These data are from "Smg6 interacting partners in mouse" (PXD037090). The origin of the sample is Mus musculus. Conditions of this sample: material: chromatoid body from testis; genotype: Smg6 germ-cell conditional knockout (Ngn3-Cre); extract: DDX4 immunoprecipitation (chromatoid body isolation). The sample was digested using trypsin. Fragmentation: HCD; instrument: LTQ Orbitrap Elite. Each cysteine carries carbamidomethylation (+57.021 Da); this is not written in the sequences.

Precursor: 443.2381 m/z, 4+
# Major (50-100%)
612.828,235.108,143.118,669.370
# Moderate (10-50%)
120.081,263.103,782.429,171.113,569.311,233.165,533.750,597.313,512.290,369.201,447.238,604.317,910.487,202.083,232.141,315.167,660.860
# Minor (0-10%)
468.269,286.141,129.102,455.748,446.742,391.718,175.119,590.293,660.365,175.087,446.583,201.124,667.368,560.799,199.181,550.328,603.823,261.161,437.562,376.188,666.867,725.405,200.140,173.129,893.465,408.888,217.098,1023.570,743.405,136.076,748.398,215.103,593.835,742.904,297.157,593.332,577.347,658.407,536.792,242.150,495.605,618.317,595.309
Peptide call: AVDFLSNLQGKEVHGR
Certainty: almost certain, 99%
Alternatives: none found
Mods: none
Intensity explained: 89%
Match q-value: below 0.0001
Ion assignments:
120.081,Imm-F
143.118,a2
171.113,b2
173.129,int(LS-CO)
175.119,y1
201.124,int(LS)
202.083,int(SN)
215.103,int(VD)
232.141,y2
233.165,int(FL-CO)
235.108,int(DF-CO)
242.150,int(LQ)
261.161,int(FL)
263.103,int(DF)
286.141,b3
297.157,int(LSN-H2O)
315.167,int(LSN)
369.201,y3
376.188,int(DFL)
391.718,y7(2+)
408.888,y11(3+)
446.583,y12(3+)
446.742,y8-H2O(2+)
447.238,y8-NH3(2+)
455.748,y8(2+)
468.269,y4
495.605,y13(3+)
512.290,y9(2+)
560.799,y10-NH3(2+)
569.311,y10(2+)
597.313,y5
603.823,y11-H2O(2+)
604.317,y11-NH3(2+)
612.828,y11(2+)
660.365,y12-H2O(2+)
660.860,y12-NH3(2+)
669.370,y12(2+)
725.405,y6
742.904,y13(2+)
743.405,y13(2+) 13C
782.429,y7
893.465,y8-NH3
910.487,y8
1023.570,y9